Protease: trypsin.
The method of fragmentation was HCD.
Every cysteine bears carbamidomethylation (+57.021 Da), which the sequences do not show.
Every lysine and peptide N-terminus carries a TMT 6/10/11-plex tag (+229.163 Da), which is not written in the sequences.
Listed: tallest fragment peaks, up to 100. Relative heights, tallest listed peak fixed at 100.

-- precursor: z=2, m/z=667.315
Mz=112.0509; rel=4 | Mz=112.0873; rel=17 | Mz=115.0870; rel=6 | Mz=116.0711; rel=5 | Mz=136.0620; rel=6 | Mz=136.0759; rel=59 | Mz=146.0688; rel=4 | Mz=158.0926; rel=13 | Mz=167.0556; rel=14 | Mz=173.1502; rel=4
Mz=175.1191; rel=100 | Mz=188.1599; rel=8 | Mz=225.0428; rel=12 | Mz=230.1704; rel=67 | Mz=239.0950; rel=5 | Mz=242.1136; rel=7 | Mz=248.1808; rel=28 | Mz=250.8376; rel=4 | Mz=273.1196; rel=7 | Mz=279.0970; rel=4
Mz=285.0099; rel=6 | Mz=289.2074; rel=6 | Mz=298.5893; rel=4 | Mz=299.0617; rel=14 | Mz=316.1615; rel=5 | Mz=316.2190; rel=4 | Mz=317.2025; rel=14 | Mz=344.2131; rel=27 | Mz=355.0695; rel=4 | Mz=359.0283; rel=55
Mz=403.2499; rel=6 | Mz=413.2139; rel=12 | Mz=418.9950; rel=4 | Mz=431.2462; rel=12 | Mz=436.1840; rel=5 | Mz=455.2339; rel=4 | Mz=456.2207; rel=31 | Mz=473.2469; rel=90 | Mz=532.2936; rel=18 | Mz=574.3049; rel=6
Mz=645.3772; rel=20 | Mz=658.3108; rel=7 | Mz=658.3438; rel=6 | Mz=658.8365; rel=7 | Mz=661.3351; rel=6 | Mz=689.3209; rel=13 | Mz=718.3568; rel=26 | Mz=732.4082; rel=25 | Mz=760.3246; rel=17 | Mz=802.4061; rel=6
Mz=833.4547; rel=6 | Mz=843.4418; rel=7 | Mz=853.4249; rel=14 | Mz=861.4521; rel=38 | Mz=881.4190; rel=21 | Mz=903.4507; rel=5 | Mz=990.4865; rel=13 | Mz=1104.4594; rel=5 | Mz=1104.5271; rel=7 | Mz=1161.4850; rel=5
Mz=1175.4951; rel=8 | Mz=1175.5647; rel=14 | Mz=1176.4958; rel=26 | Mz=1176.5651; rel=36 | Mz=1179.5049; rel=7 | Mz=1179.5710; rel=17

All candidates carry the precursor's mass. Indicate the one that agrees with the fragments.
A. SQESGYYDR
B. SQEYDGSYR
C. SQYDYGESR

Option A: SQESGYYDR.

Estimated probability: 99%
Fragment annotation: 175.12 is y1; 230.17 is intact tag; 136.08 is immonium Y; 718.36 is b5; 881.42 is b6; 112.09 is immonium R-NH3; 760.32 is y6; 853.42 is a6; 317.20 is b1; 158.09 is y1-NH3; 273.12 is y2-NH3; 658.31 is p-H2O++; 574.30 is b3; 661.34 is b4; 289.21 is a1; 436.18 is y3-NH3